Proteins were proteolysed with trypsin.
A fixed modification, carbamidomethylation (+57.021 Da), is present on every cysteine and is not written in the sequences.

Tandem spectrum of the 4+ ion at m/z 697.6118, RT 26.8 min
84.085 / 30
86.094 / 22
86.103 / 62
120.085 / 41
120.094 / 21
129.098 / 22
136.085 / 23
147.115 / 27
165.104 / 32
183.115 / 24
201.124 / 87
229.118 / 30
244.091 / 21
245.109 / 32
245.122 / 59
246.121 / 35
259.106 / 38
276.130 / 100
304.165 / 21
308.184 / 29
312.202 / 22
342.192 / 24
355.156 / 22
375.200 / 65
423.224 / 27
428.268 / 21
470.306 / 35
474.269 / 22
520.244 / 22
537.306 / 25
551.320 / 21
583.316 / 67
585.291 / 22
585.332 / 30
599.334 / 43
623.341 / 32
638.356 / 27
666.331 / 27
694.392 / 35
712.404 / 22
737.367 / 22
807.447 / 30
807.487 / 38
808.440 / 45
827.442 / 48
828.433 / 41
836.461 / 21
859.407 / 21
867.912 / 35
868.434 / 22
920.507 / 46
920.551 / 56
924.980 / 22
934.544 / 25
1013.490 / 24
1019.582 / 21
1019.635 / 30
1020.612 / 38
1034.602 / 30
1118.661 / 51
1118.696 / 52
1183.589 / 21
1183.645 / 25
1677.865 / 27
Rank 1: DILDKIELIGNENHGLYLADQYIK
Confidence: fairly high, 90%
Intensity explained: 19%; Cleavages seen: 7 of 23
Fragment matches: {"86.094": "imm(L/I)", "147.115": "y1", "201.124": "a2", "229.118": "b2", "551.320": "y4", "583.316": "y10-H2O^2", "585.332": "b5", "827.442": "b7", "859.407": "y15-NH3^2", "867.912": "y15^2", "1183.645": "y10"}